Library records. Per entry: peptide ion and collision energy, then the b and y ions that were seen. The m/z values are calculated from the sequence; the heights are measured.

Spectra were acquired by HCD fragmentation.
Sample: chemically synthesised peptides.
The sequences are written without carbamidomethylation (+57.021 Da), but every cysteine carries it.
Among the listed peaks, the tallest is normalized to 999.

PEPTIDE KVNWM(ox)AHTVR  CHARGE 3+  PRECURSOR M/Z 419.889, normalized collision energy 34
x=175.1190 | I=620 | assignment=y1
x=228.1707 | I=69 | assignment=b2
x=256.6506 | I=327 | assignment=y4++
x=274.1874 | I=224 | assignment=y2
x=292.1692 | I=207 | assignment=y5++
x=338.1678 | I=17 | assignment=b5++
x=342.2136 | I=34 | assignment=b3
x=365.6869 | I=121 | assignment=y6++
x=375.2350 | I=999 | assignment=y3
x=458.7265 | I=344 | assignment=y7++
x=512.2939 | I=740 | assignment=y4
x=515.7480 | I=482 | assignment=y8++
x=528.2929 | I=69 | assignment=b4
x=565.2822 | I=189 | assignment=y9++
x=583.3311 | I=981 | assignment=y5
x=730.3665 | I=327 | assignment=y6
x=916.4458 | I=121 | assignment=y7
x=1030.4888 | I=17 | assignment=y8

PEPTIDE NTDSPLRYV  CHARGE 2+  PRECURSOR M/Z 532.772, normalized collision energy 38
x=118.0863 | I=40 | assignment=y1
x=216.0979 | I=270 | assignment=b2
x=281.1496 | I=60 | assignment=y2
x=324.1974 | I=160 | assignment=y5++
x=331.1248 | I=30 | assignment=b3
x=437.2507 | I=180 | assignment=y3
x=550.3348 | I=190 | assignment=y4
x=647.3875 | I=779 | assignment=y5
x=734.4196 | I=999 | assignment=y6
x=784.3948 | I=20 | assignment=b7
x=849.4465 | I=559 | assignment=y7
x=950.4942 | I=60 | assignment=y8

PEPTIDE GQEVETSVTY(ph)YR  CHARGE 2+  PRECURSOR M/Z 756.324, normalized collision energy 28
x=175.1190 | I=150 | assignment=y1
x=186.0873 | I=659 | assignment=b2
x=315.1299 | I=779 | assignment=b3
x=338.1823 | I=100 | assignment=y2
x=414.1983 | I=160 | assignment=b4
x=543.2409 | I=60 | assignment=b5
x=581.2119 | I=170 | assignment=y3
x=644.2886 | I=40 | assignment=b6
x=682.2596 | I=579 | assignment=y4
x=731.3206 | I=20 | assignment=b7
x=781.3280 | I=350 | assignment=y5
x=868.3600 | I=699 | assignment=y6
x=969.4077 | I=999 | assignment=y7
x=1098.4503 | I=829 | assignment=y8
x=1197.5188 | I=549 | assignment=y9
x=1326.5613 | I=210 | assignment=y10

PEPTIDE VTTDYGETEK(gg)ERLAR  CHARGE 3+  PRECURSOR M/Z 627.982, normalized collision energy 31
x=175.1190 | I=20 | assignment=y1
x=201.1234 | I=130 | assignment=b2
x=417.1980 | I=20 | assignment=b4
x=443.7645 | I=20 | assignment=y6++
x=508.2858 | I=20 | assignment=y7++
x=558.8096 | I=70 | assignment=y8++
x=623.3309 | I=60 | assignment=y9++
x=651.8417 | I=420 | assignment=y10++
x=733.3734 | I=569 | assignment=y11++
x=790.8868 | I=380 | assignment=y12++
x=841.4106 | I=999 | assignment=y13++
x=891.9344 | I=420 | assignment=y14++

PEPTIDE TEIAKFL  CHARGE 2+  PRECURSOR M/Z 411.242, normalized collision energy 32
x=132.1019 | I=110 | assignment=y1
x=231.0975 | I=999 | assignment=b2
x=279.1703 | I=310 | assignment=y2
x=296.1969 | I=20 | assignment=y5++
x=344.1816 | I=60 | assignment=b3
x=407.2653 | I=490 | assignment=y3
x=415.2187 | I=20 | assignment=b4
x=478.3024 | I=450 | assignment=y4
x=591.3865 | I=270 | assignment=y5
x=690.3821 | I=40 | assignment=b6
x=720.4291 | I=50 | assignment=y6

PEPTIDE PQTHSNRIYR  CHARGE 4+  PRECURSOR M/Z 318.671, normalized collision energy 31
x=175.1190 | I=220 | assignment=y1
x=226.1186 | I=70 | assignment=b2
x=232.6162 | I=20 | assignment=b4++
x=304.1874 | I=20 | assignment=y4++
x=315.8386 | I=330 | assignment=y7+++
x=327.1663 | I=30 | assignment=b3
x=333.1537 | I=10 | assignment=b6++
x=338.1823 | I=210 | assignment=y2
x=349.5212 | I=40 | assignment=y8+++
x=361.2088 | I=140 | assignment=y5++
x=366.5211 | I=30 | assignment=b9+++
x=404.7249 | I=999 | assignment=y6++
x=451.2664 | I=110 | assignment=y3
x=473.2543 | I=340 | assignment=y7++
x=523.7781 | I=130 | assignment=y8++